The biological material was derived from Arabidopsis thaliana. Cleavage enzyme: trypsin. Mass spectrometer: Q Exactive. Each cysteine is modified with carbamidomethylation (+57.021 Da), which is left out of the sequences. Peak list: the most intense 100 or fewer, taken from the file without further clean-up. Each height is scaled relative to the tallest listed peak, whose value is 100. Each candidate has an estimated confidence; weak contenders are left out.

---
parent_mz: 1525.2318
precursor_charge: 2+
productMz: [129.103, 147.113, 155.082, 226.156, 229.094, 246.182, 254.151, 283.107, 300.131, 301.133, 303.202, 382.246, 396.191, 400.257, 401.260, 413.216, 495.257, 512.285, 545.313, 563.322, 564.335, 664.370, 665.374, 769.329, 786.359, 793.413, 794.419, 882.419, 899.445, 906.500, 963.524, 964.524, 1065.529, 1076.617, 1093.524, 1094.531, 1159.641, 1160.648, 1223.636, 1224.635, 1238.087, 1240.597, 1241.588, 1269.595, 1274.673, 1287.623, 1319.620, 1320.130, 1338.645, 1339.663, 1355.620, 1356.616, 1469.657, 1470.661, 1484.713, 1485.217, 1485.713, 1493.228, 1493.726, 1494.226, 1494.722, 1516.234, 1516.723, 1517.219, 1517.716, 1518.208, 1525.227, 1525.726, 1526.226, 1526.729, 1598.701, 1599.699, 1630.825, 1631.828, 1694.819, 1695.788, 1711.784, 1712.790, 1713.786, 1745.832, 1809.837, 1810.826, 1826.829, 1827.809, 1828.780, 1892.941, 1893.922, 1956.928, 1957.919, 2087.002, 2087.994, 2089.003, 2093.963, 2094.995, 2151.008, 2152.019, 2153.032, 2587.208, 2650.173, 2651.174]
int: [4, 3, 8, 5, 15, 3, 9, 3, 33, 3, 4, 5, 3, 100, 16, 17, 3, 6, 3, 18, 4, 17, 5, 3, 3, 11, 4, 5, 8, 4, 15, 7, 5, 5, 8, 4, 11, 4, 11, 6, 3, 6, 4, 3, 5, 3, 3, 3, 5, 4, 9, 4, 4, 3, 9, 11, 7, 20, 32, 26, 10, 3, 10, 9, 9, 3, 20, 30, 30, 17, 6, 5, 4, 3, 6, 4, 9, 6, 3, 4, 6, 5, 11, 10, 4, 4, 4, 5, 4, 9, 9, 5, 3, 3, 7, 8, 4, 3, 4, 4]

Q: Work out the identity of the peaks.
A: [(129.103, "y1-H2O"), (147.113, "y1"), (155.082, "internal PG"), (229.094, "b2"), (246.182, "y2"), (254.151, "internal PGV"), (283.107, "b3-NH3"), (300.131, "b3"), (301.133, "b3+i"), (303.202, "y3"), (382.246, "y4-H2O"), (396.191, "b4-NH3"), (400.257, "y4"), (401.260, "y4+i"), (413.216, "b4"), (495.257, "b5-NH3"), (512.285, "b5"), (563.322, "y5"), (664.370, "y6"), (665.374, "y6+i"), (769.329, "b7-NH3"), (786.359, "b7"), (793.413, "y7"), (794.419, "y7+i"), (882.419, "b8-NH3"), (899.445, "b8"), (906.500, "y8"), (963.524, "y9"), (964.524, "y9+i"), (1065.529, "a10"), (1076.617, "y10"), (1093.524, "b10"), (1094.531, "b10+i"), (1159.641, "y11-CH4SO"), (1160.648, "y11-CH4SO+i"), (1223.636, "y11"), (1224.635, "y11+i"), (1240.597, "b11"), (1269.595, "y22²⁺"), (1274.673, "y12-CH4SO"), (1338.645, "y12"), (1355.620, "b12"), (1356.616, "b12+i"), (1469.657, "b13"), (1470.661, "b13+i"), (1493.228, "precursor-CH4SO²⁺"), (1493.726, "precursor-CH4SO²⁺+i"), (1494.226, "precursor-CH4SO²⁺+2i"), (1494.722, "precursor-CH4SO²⁺+3i"), (1516.234, "precursor-H2O²⁺"), (1516.723, "precursor-NH3²⁺"), (1517.219, "precursor-NH3²⁺+i"), (1517.716, "precursor-NH3²⁺+2i"), (1518.208, "precursor-NH3²⁺+3i"), (1525.227, "precursor²⁺"), (1525.726, "precursor²⁺+i"), (1526.226, "precursor²⁺+2i"), (1526.729, "precursor²⁺+3i"), (1598.701, "b14"), (1599.699, "b14+i"), (1694.819, "y15"), (1711.784, "b15"), (1712.790, "b15+i"), (1713.786, "b15+2i"), (1809.837, "y16"), (1810.826, "y16+i"), (1826.829, "b16"), (1892.941, "y17-CH4SO"), (1956.928, "y17"), (1957.919, "y17+i"), (2087.002, "y19-CH4SO"), (2087.994, "y19-CH4SO+i"), (2089.003, "y19-CH4SO+2i"), (2093.963, "y18"), (2151.008, "y19"), (2152.019, "y19+i"), (2153.032, "y19+2i"), (2650.173, "b23"), (2651.174, "b23+i")]

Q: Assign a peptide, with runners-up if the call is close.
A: NNAIVCNIGHFDNEIDM(+15.99)LGLETYPGVK
Confidence: 99%

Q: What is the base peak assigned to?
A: The ion at m/z 400.257 is y4, corresponding to the last 4 residues (PGVK), charge 1+.

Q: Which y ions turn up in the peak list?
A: y1, y2, y3, y4, y5, y6, y7, y8, y9, y10, y11, y12, y15, y16, y17, y18, y19 and y22.

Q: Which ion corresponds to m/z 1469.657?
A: m/z 1469.657 is due to b13, that is, the first 13 residues (NNAIVCNIGHFDN), charge 1+.

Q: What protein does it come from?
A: Adenosylhomocysteinase 1 (SAHH1, O23255), residues 341 to 367 (other genes whose proteins hold it: 2).